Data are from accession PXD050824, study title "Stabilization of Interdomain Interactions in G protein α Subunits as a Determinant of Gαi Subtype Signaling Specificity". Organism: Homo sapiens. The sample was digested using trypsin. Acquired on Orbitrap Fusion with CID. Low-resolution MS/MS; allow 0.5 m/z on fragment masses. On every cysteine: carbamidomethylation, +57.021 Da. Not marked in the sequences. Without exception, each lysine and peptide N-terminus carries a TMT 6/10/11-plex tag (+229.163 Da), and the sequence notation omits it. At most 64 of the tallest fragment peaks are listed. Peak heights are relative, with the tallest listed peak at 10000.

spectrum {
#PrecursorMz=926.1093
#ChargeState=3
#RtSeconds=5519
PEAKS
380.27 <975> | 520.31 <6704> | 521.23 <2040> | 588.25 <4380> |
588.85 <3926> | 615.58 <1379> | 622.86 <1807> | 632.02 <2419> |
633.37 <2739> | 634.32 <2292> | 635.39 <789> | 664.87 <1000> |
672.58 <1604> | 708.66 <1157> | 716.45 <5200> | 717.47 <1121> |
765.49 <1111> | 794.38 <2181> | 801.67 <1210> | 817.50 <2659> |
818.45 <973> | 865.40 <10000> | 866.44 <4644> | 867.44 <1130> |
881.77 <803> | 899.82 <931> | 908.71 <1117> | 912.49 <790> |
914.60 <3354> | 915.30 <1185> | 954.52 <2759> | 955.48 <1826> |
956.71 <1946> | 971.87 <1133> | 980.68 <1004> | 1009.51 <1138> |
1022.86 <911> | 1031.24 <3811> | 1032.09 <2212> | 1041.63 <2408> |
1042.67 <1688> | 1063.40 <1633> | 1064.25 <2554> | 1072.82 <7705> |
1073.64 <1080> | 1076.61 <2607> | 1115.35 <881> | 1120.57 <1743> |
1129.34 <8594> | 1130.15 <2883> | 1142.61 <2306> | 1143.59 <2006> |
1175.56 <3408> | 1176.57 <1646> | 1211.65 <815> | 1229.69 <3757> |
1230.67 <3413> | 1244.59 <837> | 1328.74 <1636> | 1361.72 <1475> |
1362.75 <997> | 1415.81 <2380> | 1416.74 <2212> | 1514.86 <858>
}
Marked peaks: 865.40 b6, 1129.34 b20++, 1072.82 b19++, 520.31 y6, 716.45 y8, 866.44 b6 13C, 1031.24 b18++, 1229.69 y13 or b23++, 1175.56 b9, 954.52 y10, 633.37 y7, 817.50 y9, 1076.61 b8, 1041.63 y11, 1415.81 y15, 1142.61 y12, 1416.74 y15 13C, 794.38 b5, 521.23 y6 13C, 1143.59 y12 13C, 956.71 y20++, 955.48 y10 13C, 1042.67 y11 13C, 1176.57 b9 13C, 1328.74 y14, 1361.72 b11, 615.58 y13++, 801.67 y17++, 708.66 y15++, 717.47 y8 13C, 765.49 b13-H2O++, 980.68 b17++, 664.87 y14++, 1362.75 b11 13C, 818.45 y9 13C, 1514.86 y16, 1244.59 b10-H2O, 1211.65 y13-H2O
Candidate peptides:
  MSGECAPNVSVSVSTSHTT(-h2o)ISGGGSR - likely, 75%
  MSGECAPNVSVSVSTSHT(-h2o)TISGGGSR - unlikely, 10%
  another sequence or form - unlikely, 15%
The peaks do not settle the modification site.
Protein: Keratin, type II cytoskeletal 1 (KRT1, P04264); Protein positions: 493-518; Neutral mass: 2775.306 Da